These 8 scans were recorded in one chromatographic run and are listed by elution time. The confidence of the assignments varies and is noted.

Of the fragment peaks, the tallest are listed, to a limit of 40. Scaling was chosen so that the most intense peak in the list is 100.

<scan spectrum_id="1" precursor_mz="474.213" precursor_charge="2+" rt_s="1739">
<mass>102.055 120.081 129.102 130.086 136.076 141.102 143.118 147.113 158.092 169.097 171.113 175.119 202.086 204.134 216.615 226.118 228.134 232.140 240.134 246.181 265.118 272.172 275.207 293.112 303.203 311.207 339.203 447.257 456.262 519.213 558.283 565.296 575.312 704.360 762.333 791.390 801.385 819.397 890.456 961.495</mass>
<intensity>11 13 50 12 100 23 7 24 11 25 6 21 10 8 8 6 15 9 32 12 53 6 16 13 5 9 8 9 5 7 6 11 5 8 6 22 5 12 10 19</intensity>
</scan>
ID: NADKDGDGR [0.75]; or none of these [0.25]
Annotation: 175.119 (y1), 158.092 (a2), 232.140 (y2), 519.213 (y5), 762.333 (y7)

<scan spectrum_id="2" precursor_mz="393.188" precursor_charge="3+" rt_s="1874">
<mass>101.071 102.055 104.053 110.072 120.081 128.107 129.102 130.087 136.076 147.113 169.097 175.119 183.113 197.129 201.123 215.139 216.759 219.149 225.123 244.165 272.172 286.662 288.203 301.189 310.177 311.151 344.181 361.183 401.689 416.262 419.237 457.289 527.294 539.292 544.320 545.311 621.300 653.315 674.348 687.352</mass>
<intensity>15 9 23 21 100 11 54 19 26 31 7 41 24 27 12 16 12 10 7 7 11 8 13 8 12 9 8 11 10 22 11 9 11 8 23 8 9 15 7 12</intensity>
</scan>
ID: EVFDN(+0.98)DGKPR [0.90]
Mods: deamidation on N5; Chemical formula: C50H76N14O19; Intensity explained: 29%
Annotation: 120.081 (imm. F), 175.119 (y1), 201.123 (a2), 272.172 (y2), 401.689 (y7^2+), 102.055 (a1), 457.289 (y4), 286.662 (y5^2+)

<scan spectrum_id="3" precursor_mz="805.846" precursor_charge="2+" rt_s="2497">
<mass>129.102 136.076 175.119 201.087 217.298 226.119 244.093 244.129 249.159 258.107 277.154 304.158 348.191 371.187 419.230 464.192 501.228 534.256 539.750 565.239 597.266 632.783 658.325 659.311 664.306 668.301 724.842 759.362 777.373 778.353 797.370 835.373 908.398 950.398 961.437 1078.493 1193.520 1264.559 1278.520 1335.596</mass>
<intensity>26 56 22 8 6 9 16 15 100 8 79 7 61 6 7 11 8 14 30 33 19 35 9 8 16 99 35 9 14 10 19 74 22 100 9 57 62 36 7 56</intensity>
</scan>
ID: KPDSMVTN(+0.98)SSTENEA [0.35]; or KPDSMVTNSSTEN(+0.98)EA [0.20]; or none of these [0.45]
Same sequence; the site is what is uncertain.
Annotation (best match): 658.325 (b6), 759.362 (b7), 961.437 (b9), 201.087 (y2-18), 371.187 (b7-18^2+)

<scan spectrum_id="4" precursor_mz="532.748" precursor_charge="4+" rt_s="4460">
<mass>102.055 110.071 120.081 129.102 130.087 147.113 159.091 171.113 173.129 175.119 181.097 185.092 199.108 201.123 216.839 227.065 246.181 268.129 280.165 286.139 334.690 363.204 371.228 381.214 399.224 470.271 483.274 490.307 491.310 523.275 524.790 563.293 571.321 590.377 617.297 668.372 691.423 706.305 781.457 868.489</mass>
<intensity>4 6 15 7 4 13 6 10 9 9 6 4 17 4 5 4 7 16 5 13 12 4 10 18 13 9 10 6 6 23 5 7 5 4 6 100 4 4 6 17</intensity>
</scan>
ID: ATPQHT(-18.01)VSFTC(+57.02)ESHGFSPR [0.15]; or AT(-18.01)PQHTVSFTC(+57.02)ESHGFSPR [0.15]; or none of these [0.70]
Same sequence; the site is what is uncertain.
Annotation (best match): 120.081 (imm. F), 175.119 (y1), 563.293 (y5), 110.071 (imm. H), 102.055 (imm. E), 706.305 (y12^2+)

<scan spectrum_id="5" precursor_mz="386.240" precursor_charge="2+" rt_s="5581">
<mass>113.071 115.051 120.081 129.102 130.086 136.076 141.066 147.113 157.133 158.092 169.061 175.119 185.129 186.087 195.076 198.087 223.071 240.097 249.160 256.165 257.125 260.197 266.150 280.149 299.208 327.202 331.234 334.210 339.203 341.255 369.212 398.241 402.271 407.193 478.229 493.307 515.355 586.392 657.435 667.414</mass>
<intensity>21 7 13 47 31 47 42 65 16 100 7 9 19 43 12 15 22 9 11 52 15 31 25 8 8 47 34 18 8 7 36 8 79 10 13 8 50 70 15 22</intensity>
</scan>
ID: NAAIAAIK [0.99]
Mods: none; Chemical formula: C34H62N10O10; Intensity explained: 66%; Termini: one end was not made by the enzyme
Annotation: 158.092 (a2), 402.271 (y4), 586.392 (y6), 147.113 (y1), 256.165 (int AAI), 515.355 (y5), 327.202 (int AAIA), 129.102 (y1-18), 186.087 (b2), 331.234 (y3), 130.086 (y1-17), 260.197 (y2), 185.129 (int AI), 157.133 (int AI-28), 257.125 (b3), 657.435 (y7), 240.097 (b3-17), 169.061 (b2-17)

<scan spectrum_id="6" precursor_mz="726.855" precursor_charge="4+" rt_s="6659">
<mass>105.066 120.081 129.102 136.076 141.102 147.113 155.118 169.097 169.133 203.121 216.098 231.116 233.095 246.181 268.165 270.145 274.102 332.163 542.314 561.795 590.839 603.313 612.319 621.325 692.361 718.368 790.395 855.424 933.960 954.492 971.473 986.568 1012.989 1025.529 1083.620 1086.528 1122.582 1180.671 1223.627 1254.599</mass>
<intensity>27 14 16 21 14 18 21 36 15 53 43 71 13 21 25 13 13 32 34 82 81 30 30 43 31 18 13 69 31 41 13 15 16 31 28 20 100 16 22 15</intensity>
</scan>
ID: SQYGTPVFSAPGHALHPGEPALGEAEER [0.60]; or none of these [0.40]
Annotation: 216.098 (b2), 933.960 (y18^2+), 136.076 (imm. Y), 1086.528 (y21^2+), 1012.989 (y20^2+), 1254.599 (y12), 120.081 (imm. F), 971.473 (y9)

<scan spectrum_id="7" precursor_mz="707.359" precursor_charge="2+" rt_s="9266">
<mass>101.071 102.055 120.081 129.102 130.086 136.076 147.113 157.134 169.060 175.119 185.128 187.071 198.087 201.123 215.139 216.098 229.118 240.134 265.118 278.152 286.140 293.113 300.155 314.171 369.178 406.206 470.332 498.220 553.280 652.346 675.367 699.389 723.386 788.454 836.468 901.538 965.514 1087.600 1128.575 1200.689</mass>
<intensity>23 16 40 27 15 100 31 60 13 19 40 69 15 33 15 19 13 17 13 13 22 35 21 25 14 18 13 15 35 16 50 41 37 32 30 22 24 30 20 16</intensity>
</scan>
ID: EGVYELAVFQMK [0.99]
Mods: none; Chemical formula: C65H100N14O19S; Intensity explained: 64%
Annotation: 136.076 (imm. Y), 187.071 (b2), 157.134 (int LA-28), 120.081 (imm. F), 185.128 (int LA), 723.386 (y6), 553.280 (y4), 293.113 (int YE), 147.113 (y1), 836.468 (y7), 129.102 (y1-18), 314.171 (int ELA), 965.514 (y8), 101.071 (imm. Q), 286.140 (b3), 1128.575 (y9), 102.055 (a1), 652.346 (y5), 130.086 (y1-17), 169.060 (b2-18), 278.152 (y2), 265.118 (int YE-28)

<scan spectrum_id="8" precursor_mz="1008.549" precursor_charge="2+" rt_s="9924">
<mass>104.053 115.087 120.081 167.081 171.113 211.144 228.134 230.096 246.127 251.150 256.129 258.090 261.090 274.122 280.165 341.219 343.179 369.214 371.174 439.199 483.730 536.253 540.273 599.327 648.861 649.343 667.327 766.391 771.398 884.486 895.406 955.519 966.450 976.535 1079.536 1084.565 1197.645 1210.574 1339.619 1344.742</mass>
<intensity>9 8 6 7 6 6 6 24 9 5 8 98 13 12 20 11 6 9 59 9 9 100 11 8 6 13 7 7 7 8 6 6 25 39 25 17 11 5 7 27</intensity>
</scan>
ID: LGSGSVQAALAELVALPC(+57.02)LF [0.90]
Mods: carbamidomethylation on C18; Chemical formula: C91H150N22O27S; Intensity explained: 36%; Termini: one end was not made by the enzyme
Annotation: 536.253 (y4), 371.174 (int LPC(+57.02)), 1084.565 (b12), 649.343 (y5), 1197.645 (b13), 439.199 (y3), 884.486 (b10), 771.398 (b9), 955.519 (b11), 120.081 (imm. F), 171.113 (b2)

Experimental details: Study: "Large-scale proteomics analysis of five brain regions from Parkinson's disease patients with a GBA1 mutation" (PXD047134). The sample analysed here came from Homo sapiens. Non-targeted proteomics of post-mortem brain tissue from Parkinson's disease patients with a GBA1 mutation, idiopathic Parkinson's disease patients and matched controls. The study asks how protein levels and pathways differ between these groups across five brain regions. Digestion: trypsin. Setup: Q Exactive HF, HCD.